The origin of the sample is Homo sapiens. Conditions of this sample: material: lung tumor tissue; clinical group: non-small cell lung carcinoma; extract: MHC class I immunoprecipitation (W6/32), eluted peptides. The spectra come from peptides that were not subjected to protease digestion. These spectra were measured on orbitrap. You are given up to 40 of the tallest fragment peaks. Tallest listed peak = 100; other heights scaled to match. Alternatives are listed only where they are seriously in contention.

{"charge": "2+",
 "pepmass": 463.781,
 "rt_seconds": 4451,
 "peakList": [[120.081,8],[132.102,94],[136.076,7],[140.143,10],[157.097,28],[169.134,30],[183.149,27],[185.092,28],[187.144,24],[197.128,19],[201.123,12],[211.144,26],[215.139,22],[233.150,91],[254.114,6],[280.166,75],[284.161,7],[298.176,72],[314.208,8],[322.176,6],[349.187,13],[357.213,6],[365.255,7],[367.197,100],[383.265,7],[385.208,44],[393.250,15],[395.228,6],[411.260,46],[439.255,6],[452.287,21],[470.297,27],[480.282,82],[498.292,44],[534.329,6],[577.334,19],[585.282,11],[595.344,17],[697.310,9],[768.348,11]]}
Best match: SPLSLPVTL
Estimated confidence: 99%
Chemical formula: C43H75N9O13 | Theoretical neutral mass: 925.5484 Da | Share of listed intensity explained: 84%
Marked peaks: y1 at 132.102, y2 at 233.150, b2 at 185.092, b3 at 298.176, b4 at 385.208, b5 at 498.292, b6 at 595.344, y2-H2O at 215.139, y3-H2O at 314.208, y4-H2O at 411.260, b3-H2O at 280.166, b4-H2O at 367.197, b5-H2O at 480.282, b6-H2O at 577.334, a2 at 157.097, a4 at 357.213, a5 at 470.297, int(PV-CO) at 169.134, int(PL-CO) at 183.149, int(PV) at 197.128, int(LS) at 201.123, int(PL) at 211.144